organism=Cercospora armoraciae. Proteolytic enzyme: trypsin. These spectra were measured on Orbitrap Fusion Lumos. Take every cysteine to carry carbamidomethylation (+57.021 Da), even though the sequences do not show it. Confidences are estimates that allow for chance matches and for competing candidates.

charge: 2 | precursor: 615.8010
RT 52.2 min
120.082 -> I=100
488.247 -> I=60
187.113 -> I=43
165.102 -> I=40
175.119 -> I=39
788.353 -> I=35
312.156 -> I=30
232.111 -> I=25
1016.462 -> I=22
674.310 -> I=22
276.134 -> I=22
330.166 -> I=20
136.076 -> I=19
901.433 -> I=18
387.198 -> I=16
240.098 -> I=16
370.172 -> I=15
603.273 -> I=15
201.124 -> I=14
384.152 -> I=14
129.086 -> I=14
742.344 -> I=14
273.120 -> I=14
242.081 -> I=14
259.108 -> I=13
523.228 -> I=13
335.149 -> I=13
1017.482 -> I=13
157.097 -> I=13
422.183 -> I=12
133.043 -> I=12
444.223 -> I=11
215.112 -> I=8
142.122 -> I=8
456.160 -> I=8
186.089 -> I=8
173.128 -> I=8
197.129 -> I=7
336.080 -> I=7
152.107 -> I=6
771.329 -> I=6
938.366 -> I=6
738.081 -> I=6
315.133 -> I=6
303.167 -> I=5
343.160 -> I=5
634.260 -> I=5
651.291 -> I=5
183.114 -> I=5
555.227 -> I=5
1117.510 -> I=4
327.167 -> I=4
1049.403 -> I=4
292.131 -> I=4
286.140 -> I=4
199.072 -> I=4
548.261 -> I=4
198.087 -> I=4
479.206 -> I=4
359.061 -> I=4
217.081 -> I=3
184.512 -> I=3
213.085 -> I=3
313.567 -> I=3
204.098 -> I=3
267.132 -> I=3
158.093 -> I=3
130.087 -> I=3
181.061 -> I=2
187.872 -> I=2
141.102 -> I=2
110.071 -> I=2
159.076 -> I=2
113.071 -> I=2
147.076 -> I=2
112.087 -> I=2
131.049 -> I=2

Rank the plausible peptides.
LTDLNADTPDR
ID confidence: 99%

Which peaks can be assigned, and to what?
112.087 is immonium R-NH3; 158.093 is y1-NH3; 175.119 is y1; 197.129 is b2-H2O; 273.120 is y2-NH3; 312.156 is b3-H2O; 330.166 is b3; 343.160 is internal-DLN; 370.172 is y3-NH3; 387.198 is y3; 488.247 is y4; 603.273 is y5; 674.310 is y6; 771.329 is y7-NH3; 788.353 is y7; 901.433 is y8; 1016.462 is y9; 1117.510 is y10

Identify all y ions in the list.
y1, y3, y4, y5, y6, y7, y8, y9 and y10.